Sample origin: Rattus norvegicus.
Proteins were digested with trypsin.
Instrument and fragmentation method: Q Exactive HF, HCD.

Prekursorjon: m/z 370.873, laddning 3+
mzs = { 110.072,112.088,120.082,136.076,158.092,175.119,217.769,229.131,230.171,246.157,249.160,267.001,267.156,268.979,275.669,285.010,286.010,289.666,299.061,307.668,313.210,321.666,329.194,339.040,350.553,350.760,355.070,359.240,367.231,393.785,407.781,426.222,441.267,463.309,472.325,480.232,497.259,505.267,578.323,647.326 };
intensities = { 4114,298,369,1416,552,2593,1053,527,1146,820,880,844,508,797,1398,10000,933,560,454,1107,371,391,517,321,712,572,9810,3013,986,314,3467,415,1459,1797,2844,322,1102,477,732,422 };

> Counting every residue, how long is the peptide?
Number of residues: 8.

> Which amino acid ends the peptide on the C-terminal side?
Arginine (R)

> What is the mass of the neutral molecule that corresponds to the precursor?
(m/z − 1.00728) × 3 = 1109.597 Da.

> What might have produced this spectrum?
(tmt)-HPGNFPGR
Confidence: 0.95

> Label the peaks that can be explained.
110.072  immonium H
112.088  immonium R-NH3
120.082  immonium F
158.092  y1-NH3
175.119  y1
230.171  whole tag
329.194  y3
367.231  b1
647.326  y6